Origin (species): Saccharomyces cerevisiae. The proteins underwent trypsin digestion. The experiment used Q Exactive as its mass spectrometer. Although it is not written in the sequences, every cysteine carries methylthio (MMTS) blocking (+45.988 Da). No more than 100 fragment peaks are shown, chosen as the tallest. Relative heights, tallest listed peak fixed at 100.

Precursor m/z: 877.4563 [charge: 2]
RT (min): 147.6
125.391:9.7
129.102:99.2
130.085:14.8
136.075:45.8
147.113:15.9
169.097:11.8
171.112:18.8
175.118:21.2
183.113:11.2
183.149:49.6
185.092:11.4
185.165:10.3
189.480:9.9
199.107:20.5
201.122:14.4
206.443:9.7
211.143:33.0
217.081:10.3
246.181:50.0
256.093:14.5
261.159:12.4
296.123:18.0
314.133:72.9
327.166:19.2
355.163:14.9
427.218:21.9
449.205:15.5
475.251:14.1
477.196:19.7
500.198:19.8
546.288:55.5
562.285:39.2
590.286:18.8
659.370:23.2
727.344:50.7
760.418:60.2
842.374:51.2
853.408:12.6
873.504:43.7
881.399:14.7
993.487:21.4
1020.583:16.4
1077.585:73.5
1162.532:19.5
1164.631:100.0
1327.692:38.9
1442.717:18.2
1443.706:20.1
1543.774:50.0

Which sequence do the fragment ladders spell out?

Precursor at m/z 877.4563 and 2+, hence neutral mass 1752.898 Da.

y ladder (C-terminus first), start = water + proton (19.018):
y1 147.113: +128.095 = K
y2 246.181: +99.068 = V
y4 475.251: +229.070 = possibly D + N
y5 546.288: +71.037 = A
y6 659.370: +113.082 = L/I
y7 760.418: +101.048 = T
y8 873.504: +113.086 = L/I
y9 1020.583: +147.079 = F
y10 1077.585: +57.002 = G
y11 1164.631: +87.046 = S
y12 1327.692: +163.061 = Y
y13 1442.717: +115.025 = D
y14 1543.774: +101.057 = T
From the final y ion to the whole peptide (MH+): 210.13 = possibly L/I + P

b ladder (N-terminus first), start = proton (1.007):
b2 211.143: +210.136 = possibly L/I + P
b4 427.218: +216.075 = possibly D + T, or E + S
b5 590.286: +163.068 = Y
b ion 881.399: +291.113 = possibly Q + Y

What the steps support is [210.136 Da]TDYSGFLTLA[229.070 Da]VK; they leave the rest open. Leu and Ile weigh the same, so both are written L.

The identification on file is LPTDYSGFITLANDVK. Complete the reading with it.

LP accounts for the 210.136 gap (calc. 210.137).
ND accounts for the 229.070 gap (calc. 229.070).
The peptide's calculated mass is 1752.893 Da.

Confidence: near certain, 99%
Annotated peaks: 147.113 is y1; 246.181 is y2; 475.251 is y4; 546.288 is y5; 659.370 is y6; 760.418 is y7; 873.504 is y8; 1020.583 is y9; 1077.585 is y10; 1164.631 is y11; 1327.692 is y12; 1442.717 is y13; 1543.774 is y14; 211.143 is b2; 427.218 is b4; 590.286 is b5; 881.399 is b8; 129.102 is y1-H2O; 130.085 is y1-NH3; 183.149 is a2; 562.285 is a5; 853.408 is a8; 171.112 is int(PT-CO); 199.107 is int(PT); 217.081 is int(TD); 261.159 is int(FI); 296.123 is int(PTD-H2O); 314.133 is int(PTD); 477.196 is int(PTDY); 136.075 is immonium Y